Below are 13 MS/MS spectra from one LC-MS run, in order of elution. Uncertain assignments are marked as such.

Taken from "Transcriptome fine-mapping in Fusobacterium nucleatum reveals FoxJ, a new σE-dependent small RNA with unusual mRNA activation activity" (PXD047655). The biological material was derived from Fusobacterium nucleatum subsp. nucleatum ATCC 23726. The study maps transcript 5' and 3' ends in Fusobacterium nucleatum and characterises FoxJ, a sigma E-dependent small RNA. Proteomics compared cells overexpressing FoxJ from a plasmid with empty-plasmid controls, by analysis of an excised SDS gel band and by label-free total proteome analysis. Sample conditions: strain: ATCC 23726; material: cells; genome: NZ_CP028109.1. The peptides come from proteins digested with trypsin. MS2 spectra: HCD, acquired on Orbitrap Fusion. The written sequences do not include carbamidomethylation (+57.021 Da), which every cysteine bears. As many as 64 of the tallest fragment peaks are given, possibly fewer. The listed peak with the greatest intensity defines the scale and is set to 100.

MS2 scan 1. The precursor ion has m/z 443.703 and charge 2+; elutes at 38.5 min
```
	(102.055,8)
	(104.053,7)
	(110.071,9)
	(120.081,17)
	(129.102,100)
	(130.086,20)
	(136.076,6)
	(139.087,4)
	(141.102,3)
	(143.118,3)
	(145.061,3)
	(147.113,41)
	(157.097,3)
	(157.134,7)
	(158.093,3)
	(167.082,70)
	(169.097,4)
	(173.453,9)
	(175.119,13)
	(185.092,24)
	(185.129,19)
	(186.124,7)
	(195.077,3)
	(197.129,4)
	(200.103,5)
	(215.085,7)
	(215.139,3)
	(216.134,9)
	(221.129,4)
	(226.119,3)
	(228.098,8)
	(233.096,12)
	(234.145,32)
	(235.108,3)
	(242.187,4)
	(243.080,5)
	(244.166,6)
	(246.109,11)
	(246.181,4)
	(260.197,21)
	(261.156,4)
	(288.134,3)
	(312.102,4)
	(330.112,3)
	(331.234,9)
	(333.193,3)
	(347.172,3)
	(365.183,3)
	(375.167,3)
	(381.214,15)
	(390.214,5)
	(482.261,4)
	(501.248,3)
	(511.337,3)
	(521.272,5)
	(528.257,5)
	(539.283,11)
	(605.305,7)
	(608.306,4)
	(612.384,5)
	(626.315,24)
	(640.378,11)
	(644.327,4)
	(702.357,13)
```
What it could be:
  EMSGTFSK, 0.98
Chemical formula: C37H59N9O14S
Explained peaks: 102.055 a1, 104.053 imm. M, 120.081 imm. F, 129.102 y1-18, 130.086 y1-17, 147.113 y1, 216.134 y2-18, 228.098 internal SGT-18, 233.096 a2, 234.145 y2, 243.080 b2-18, 246.109 internal SGT, 330.112 b3-18, 381.214 y3, 482.261 y4, 521.272 y5-18, 539.283 y5, 608.306 y6-18, 626.315 y6

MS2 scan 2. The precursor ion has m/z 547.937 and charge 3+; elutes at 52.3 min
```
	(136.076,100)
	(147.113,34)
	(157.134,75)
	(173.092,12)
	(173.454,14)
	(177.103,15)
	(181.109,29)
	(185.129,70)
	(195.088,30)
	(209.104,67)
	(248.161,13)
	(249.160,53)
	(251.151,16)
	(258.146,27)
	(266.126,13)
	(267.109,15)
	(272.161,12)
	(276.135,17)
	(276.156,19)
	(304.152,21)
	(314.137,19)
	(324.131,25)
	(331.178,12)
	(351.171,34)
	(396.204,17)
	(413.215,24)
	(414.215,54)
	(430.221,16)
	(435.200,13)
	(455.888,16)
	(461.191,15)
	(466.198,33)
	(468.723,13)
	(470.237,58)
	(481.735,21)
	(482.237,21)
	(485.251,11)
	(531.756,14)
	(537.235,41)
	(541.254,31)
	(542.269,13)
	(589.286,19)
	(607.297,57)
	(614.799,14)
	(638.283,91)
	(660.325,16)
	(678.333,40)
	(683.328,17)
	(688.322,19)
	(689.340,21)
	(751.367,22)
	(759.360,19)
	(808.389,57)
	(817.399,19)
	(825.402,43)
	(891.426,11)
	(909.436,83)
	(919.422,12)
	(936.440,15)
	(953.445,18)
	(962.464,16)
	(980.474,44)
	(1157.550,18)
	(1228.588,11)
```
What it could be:
  YLHAGFQFAHGHEK, 0.99
Chemical formula: C77H104N22O19
Explained peaks: 136.076 imm. Y, 147.113 y1, 181.109 internal HA-28, 195.088 internal HG, 209.104 internal HA, 249.160 a2, 251.151 internal LH, 258.146 y2-18, 266.126 internal HAG, 267.109 internal HE, 276.135 internal FQ, 276.156 y2, 304.152 y5^2, 324.131 internal GHE, 396.204 b3-18, 413.215 y3, 414.215 b3, 455.888 y12^3, 461.191 internal HGHE, 468.723 y8-17^2, 470.237 y4, 485.251 b4, 542.269 b5, 589.286 y5-18, 607.297 y5, 614.799 y11^2, 660.325 y6-18, 678.333 y6, 683.328 y12^2, 689.340 b6, 817.399 b7, 825.402 y7, 936.440 y8-17, 1157.550 y10, 1228.588 y11

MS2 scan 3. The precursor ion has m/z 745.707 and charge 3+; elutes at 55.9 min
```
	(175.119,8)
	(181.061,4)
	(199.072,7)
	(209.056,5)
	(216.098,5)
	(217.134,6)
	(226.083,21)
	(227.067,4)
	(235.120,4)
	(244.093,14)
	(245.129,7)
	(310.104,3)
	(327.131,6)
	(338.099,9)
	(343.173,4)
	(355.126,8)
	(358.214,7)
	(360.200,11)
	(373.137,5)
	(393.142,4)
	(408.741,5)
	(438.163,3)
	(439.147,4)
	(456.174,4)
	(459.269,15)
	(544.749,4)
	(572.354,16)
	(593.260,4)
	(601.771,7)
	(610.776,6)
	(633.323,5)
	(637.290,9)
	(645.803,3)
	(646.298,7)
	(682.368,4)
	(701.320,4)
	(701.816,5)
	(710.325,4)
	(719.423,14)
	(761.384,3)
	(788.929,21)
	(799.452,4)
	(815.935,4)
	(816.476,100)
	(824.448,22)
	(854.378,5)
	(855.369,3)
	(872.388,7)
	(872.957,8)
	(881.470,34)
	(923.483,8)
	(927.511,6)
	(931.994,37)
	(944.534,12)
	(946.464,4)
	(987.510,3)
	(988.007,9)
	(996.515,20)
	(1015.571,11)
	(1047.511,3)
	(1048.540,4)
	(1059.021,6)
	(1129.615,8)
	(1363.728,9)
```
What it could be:
  ENETNAGRPHNAQPFLVGGAR, 0.99
Chemical formula: C94H147N33O31
Explained peaks: 175.119 y1, 216.098 a2, 217.134 internal PF-28, 226.083 b2-18, 227.067 b2-17, 235.120 internal PH, 244.093 b2, 245.129 internal PF, 343.173 y4-17, 355.126 b3-18, 358.214 internal PFL, 360.200 y4, 373.137 b3, 408.741 y8^2, 456.174 b4-18, 459.269 y5, 544.749 b10-18^2, 572.354 y6, 601.771 b11-18^2, 610.776 b11^2, 637.290 b12-18^2, 646.298 b12^2, 682.368 y13^2, 701.320 b13-18^2, 701.816 b13-17^2, 710.325 b13^2, 719.423 y7, 788.929 y15^2, 799.452 y8-17, 815.935 y16-17^2, 816.476 y8, 824.448 y16^2, 854.378 b8-18, 855.369 b8-17, 872.388 b8, 872.957 y17-17^2, 881.470 y17^2, 923.483 y18-17^2, 927.511 y9-17, 931.994 y18^2, 944.534 y9, 987.510 y19-18^2, 988.007 y19-17^2, 996.515 y19^2, 1015.571 y10, 1129.615 y11, 1363.728 y13

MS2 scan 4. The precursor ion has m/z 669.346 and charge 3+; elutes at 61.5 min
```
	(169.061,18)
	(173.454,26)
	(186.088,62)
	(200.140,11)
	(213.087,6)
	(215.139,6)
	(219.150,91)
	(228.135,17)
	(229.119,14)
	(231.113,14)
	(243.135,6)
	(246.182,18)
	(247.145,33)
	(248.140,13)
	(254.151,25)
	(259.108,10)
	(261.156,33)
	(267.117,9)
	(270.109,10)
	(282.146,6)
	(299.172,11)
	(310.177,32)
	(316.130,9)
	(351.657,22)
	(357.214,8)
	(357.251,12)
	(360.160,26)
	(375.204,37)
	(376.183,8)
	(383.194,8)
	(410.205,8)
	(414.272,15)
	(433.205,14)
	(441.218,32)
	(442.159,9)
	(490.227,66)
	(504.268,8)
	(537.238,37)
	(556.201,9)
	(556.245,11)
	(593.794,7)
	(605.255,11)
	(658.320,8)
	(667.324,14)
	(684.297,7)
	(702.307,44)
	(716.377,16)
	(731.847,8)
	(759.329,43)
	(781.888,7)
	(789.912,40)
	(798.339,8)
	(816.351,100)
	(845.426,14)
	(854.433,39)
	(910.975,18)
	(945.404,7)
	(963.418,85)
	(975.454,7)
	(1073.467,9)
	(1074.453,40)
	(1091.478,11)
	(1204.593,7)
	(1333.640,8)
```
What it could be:
  ANIEFGLRNEETKEEVK, 0.90
Chemical formula: C86H140N24O31
Explained peaks: 169.061 b2-17, 186.088 b2, 246.182 y2, 282.146 b3-17, 299.172 b3, 357.214 y3-18, 410.205 b4-18, 504.268 y4, 716.377 y12^2, 789.912 y13^2, 845.426 y7-17, 854.433 y14^2, 910.975 y15^2
Probably mixed in: FVQFGGPDGGDGGK (2+, m/z 669.31): 247.145 b2, 261.156 y3, 375.204 b3, 376.183 y4, 433.205 y5, 490.227 y6, 605.255 y7, 702.307 y8, 759.329 y9, 816.351 y10, 963.418 y11, 1091.478 y12

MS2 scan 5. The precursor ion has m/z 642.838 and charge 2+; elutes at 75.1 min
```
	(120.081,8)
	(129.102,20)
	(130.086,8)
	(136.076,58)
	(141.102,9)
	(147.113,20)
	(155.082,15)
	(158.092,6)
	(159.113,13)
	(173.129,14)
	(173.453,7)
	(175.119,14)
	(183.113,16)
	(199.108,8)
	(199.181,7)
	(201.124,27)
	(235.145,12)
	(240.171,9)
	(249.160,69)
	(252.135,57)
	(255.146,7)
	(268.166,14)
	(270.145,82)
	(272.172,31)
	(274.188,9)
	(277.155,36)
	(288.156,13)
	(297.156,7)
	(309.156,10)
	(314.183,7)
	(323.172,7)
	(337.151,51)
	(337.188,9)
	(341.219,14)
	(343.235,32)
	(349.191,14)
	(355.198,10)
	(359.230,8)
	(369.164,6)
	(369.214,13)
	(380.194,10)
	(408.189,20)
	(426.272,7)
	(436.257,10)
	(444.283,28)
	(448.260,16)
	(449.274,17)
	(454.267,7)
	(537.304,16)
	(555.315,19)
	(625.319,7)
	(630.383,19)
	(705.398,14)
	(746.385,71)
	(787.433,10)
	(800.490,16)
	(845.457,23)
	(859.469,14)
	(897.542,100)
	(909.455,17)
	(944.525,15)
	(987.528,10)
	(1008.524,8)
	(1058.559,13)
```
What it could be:
  IYVGM(ox)GSIVAMK, 0.90
Chemical formula: C57H97N13O16S2
Explained peaks: 129.102 y1-18, 130.086 y1-17, 136.076 imm. Y, 147.113 y1, 249.160 a2, 277.155 b2, 349.191 y3, 448.260 y4, 705.398 y7, 845.457 y9-64, 909.455 y9, 944.525 y10-64, 1008.524 y10
Probably mixed in: ISSVPGISVTPVK (2+, m/z 642.38): 201.124 b2, 288.156 b3, 343.235 y3, 444.283 y4, 630.383 y6, 800.490 y8, 897.542 y9

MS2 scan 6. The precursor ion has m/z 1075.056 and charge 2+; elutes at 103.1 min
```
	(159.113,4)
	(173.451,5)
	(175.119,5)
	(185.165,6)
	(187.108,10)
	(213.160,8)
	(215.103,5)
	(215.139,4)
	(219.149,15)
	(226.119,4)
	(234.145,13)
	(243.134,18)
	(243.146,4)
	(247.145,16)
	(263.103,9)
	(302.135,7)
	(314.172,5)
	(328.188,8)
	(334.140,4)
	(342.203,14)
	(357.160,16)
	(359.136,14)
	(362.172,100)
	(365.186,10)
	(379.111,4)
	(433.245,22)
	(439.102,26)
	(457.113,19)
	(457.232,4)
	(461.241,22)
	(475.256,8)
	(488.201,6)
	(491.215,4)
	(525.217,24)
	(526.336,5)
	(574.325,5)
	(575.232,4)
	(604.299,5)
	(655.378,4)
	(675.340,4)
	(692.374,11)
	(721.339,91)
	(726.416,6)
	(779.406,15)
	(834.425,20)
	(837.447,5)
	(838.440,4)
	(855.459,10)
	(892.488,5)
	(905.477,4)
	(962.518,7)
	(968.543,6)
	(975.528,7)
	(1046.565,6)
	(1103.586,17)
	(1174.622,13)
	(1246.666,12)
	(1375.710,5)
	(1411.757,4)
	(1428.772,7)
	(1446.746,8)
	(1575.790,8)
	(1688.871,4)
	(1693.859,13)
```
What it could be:
  VFDVIEAEGLNKLPVCMSK, 0.99
Chemical formula: C95H157N23O29S2
Explained peaks: 185.165 internal VI-28, 187.108 internal DV-28, 213.160 internal VI, 215.103 internal DV, 215.139 internal IE-28, 219.149 a2, 234.145 y2, 243.134 internal IE, 243.146 internal NK, 247.145 b2, 263.103 internal FD, 314.172 internal IEA, 328.188 internal DVI, 342.203 internal VIE, 357.160 internal PVC, 362.172 b3, 365.186 y3, 379.111 internal CMS, 433.245 a4, 457.232 internal DVIE, 461.241 b4, 475.256 internal FDVI, 488.201 internal PVCM, 525.217 y4, 574.325 b5, 575.232 internal PVCMS, 721.339 y6, 834.425 y7, 962.518 y8, 1246.666 y11, 1375.710 y12, 1411.757 b13-17, 1428.772 b13, 1446.746 y13, 1575.790 y14, 1688.871 y15

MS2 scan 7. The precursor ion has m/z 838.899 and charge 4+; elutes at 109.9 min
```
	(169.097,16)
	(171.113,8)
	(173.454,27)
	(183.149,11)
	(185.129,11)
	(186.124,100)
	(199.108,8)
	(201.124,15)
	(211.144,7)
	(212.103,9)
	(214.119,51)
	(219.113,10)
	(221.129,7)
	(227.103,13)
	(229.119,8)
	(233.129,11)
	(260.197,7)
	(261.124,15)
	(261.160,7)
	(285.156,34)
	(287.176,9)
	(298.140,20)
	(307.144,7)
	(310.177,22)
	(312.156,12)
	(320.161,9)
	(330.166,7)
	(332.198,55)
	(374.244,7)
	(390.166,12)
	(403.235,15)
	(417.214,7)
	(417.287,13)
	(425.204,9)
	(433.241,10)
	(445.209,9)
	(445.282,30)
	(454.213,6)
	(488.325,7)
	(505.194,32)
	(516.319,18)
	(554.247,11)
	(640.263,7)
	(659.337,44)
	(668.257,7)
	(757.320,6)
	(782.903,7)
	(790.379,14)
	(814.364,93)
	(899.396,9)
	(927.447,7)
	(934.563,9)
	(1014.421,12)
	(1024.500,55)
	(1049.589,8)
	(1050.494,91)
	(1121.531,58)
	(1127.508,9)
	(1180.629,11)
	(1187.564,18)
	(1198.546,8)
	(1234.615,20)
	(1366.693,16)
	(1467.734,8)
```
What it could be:
  NVAVFDTAFHQTMKPEAFMYPLPYEDYK, 0.90
Chemical formula: C157H222N34O44S2
Explained peaks: 186.124 a2, 214.119 b2, 285.156 b3, 298.140 internal PEA, 310.177 y2, 320.161 internal TAF, 390.166 internal PYE, 425.204 y3, 445.209 internal PEAF, 505.194 internal PYED, 554.247 y4, 668.257 internal PYEDY, 814.364 y6, 927.447 y7, 1024.500 y8, 1187.564 y9
Probably mixed in: DITFALDAASSEFCK (2+, m/z 837.89): 229.119 b2, 307.144 y2, 330.166 b3, 454.213 y3, 757.320 y6, 899.396 y8, 1014.421 y9, 1127.508 y10, 1198.546 y11

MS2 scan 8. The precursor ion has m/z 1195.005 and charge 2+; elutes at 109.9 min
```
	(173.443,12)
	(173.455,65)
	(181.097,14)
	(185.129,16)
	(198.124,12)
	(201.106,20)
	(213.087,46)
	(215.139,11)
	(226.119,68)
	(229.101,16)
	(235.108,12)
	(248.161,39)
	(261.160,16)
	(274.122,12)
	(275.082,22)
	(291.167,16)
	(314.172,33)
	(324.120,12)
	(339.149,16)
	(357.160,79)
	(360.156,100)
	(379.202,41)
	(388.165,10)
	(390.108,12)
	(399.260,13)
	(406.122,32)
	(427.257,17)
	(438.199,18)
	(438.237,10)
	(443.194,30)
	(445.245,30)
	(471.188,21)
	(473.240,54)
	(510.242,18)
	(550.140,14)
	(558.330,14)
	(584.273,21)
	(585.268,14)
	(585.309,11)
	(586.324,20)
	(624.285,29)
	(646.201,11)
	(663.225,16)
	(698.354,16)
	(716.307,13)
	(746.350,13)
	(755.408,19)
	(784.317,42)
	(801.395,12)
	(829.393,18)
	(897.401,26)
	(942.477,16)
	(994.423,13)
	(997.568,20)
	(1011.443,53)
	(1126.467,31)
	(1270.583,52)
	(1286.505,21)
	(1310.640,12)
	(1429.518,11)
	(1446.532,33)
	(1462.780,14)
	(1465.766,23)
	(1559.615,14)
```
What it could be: none found

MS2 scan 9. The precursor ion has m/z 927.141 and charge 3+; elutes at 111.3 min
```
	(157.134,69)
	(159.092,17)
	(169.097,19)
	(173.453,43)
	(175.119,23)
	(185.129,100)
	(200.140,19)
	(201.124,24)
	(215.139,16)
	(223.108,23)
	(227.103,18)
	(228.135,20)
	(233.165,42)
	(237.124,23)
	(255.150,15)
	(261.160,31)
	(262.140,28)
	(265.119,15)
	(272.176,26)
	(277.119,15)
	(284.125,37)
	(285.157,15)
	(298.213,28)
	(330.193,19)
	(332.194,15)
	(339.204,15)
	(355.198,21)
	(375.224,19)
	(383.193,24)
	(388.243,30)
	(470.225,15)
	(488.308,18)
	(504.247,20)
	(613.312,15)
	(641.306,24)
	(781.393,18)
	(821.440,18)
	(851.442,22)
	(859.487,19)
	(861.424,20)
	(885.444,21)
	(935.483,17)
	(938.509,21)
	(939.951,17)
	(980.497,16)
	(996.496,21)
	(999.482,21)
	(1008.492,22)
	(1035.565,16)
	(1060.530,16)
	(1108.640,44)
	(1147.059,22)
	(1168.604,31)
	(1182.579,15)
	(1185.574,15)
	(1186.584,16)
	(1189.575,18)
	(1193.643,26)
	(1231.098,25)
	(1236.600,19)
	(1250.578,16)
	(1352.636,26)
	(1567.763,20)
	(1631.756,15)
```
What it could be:
  LALFENIHPIPEGVSYNSYM(ox)LLDK, 0.90
Chemical formula: C128H195N29O38S
Explained peaks: 157.134 a2, 185.129 b2, 262.140 y2, 284.125 internal PEG, 298.213 b3, 332.194 internal ALF, 375.224 y3, 383.193 internal PEGV, 470.225 internal PEGVS, 488.308 y4, 504.247 internal LFEN, 821.440 y7-64, 885.444 y7, 935.483 y8-64, 938.509 b8, 999.482 y8, 1035.565 b9, 1185.574 y10-64, 1186.584 y10-64 M+1, 1567.763 y14-64, 1631.756 y14

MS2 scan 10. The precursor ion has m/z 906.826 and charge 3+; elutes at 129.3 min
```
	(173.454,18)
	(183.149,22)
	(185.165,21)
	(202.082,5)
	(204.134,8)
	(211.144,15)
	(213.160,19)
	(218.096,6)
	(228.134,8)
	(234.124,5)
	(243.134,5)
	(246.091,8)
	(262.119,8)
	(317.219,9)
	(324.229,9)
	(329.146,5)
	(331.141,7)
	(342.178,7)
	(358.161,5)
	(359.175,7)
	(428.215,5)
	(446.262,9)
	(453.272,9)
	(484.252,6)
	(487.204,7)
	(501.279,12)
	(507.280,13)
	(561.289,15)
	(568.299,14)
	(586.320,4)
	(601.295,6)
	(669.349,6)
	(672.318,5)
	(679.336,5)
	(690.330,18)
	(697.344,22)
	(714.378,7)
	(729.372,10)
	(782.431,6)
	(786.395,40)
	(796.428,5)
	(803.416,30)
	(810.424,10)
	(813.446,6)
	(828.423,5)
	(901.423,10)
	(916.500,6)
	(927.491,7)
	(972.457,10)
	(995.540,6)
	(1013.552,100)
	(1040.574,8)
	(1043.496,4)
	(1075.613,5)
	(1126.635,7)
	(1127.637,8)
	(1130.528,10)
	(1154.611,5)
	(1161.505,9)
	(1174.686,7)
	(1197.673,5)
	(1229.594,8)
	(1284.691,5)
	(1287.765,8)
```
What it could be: unknown

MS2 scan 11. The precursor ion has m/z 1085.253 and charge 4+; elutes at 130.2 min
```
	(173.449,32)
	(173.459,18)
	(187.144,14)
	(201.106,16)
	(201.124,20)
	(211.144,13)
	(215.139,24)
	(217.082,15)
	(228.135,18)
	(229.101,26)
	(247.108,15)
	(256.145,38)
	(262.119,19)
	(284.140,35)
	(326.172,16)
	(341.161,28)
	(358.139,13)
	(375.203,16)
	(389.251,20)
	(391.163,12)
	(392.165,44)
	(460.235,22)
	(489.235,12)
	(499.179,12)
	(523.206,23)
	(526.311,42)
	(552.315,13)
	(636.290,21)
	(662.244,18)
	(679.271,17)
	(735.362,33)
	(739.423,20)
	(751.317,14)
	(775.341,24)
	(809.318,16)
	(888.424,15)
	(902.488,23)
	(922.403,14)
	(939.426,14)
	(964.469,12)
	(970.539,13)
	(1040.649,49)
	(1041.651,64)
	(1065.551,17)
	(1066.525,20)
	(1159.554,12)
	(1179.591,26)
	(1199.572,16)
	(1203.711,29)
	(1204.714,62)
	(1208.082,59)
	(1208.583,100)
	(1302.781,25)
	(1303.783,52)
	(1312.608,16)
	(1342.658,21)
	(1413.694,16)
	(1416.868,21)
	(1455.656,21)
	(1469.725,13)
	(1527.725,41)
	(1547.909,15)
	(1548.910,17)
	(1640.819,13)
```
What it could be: none found

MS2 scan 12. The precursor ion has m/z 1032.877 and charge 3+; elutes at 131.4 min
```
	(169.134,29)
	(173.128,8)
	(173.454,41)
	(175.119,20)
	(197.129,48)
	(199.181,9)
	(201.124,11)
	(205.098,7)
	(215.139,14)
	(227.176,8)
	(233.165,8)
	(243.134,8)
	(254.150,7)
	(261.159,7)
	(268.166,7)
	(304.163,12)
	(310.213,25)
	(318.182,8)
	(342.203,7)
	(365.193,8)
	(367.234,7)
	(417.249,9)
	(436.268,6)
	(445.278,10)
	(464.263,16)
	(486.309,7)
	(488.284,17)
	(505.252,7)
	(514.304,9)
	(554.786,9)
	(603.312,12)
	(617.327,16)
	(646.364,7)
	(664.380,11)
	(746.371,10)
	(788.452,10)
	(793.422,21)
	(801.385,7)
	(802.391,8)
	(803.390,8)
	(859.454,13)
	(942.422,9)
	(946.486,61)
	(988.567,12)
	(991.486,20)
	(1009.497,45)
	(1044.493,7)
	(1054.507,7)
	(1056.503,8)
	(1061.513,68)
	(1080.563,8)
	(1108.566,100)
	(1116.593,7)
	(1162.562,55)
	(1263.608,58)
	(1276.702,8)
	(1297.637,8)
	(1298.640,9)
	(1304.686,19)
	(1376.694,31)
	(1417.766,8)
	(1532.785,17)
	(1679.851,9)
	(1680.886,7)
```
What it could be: unknown

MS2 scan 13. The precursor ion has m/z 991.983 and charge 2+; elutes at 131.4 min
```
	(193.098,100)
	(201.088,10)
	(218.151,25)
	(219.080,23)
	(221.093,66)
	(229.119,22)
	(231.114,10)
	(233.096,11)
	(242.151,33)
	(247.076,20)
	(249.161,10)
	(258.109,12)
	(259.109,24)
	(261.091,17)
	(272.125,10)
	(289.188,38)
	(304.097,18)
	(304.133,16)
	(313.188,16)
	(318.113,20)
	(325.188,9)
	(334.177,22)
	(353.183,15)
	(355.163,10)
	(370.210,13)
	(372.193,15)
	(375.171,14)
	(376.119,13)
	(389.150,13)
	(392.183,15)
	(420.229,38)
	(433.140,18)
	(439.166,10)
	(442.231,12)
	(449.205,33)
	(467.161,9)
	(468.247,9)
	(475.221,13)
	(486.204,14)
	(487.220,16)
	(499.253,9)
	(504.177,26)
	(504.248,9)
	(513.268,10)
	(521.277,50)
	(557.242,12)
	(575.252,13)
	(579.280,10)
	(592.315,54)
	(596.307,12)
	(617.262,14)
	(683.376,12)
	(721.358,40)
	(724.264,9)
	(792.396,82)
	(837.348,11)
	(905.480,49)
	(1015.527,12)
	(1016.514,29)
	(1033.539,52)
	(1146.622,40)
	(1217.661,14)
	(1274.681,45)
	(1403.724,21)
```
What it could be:
  GYIDMEGAIQIAEATMAAK, 0.99
Chemical formula: C85H139N21O29S2
Explained peaks: 193.098 a2, 201.088 internal AE, 218.151 y2, 219.080 internal DM-28, 221.093 b2, 229.119 internal ID, 233.096 internal TM, 242.151 internal IQ, 247.076 internal DM, 258.109 internal EGA, 261.091 internal ME, 272.125 internal AEA, 289.188 y3, 304.133 internal ATM, 313.188 internal AIQ, 318.113 internal MEG, 334.177 b3, 370.210 internal GAIQ, 375.171 internal ATMA, 376.119 internal DME, 389.150 internal MEGA, 392.183 internal YID, 420.229 y4, 433.140 internal DMEG, 442.231 internal QIAE, 449.205 b4, 504.248 y5-17, 521.277 y5, 592.315 y6, 721.358 y7, 792.396 y8, 837.348 b8, 905.480 y9, 1015.527 y10-18, 1016.514 y10-17, 1033.539 y10, 1146.622 y11, 1217.661 y12, 1274.681 y13, 1403.724 y14